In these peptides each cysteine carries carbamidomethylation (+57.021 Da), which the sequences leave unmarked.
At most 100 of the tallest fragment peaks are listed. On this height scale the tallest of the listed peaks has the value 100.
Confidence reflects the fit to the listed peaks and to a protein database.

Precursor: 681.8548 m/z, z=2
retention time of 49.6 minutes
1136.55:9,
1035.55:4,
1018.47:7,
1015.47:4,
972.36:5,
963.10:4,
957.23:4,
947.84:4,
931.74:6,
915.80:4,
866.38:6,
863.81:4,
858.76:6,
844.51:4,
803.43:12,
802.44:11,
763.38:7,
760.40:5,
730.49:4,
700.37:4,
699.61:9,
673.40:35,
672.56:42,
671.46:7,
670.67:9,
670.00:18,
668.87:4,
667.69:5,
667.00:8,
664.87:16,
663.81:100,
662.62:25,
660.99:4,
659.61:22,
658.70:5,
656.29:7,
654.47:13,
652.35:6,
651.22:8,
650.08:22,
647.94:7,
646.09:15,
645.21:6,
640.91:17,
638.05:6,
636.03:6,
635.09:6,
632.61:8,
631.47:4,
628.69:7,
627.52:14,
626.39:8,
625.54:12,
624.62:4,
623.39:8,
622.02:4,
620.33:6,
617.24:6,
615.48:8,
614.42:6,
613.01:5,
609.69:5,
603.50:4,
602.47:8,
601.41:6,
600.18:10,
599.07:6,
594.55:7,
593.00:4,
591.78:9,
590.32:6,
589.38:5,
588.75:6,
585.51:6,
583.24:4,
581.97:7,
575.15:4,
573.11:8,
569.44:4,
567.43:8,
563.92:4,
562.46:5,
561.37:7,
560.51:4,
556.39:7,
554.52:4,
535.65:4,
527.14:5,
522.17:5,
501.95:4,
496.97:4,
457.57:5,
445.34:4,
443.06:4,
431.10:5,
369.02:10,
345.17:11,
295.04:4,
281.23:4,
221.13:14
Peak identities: y3 at 345.17; y7 at 802.44; y11++ at 625.54; b5 at 561.37; b9 at 1018.47; b4-NH3 at 431.10; b6-NH3 at 645.21; b7-NH3 at 760.40; precursor-H2O++ at 672.56
First choice: LNM[+31.9898]GITDLQGLR (probable, 85%)
Molecular formula: C56H99N17O20S
Precursor error: -1.7 ppm
Intensity explained: 12%
Cleavages seen: 3 of 11
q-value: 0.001
Residues whose order the peaks leave open: N2-I5, T6-Q9, G10-R12

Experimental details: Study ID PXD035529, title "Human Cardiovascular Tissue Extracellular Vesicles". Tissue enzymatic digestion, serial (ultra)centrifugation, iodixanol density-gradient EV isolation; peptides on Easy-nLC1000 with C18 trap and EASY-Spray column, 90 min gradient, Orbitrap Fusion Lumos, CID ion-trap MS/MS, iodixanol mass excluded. Digestion: trypsin. Mass spectrometer Orbitrap Fusion Lumos, fragmentation CID. Fragment masses are of low resolution, good to about 0.5 m/z.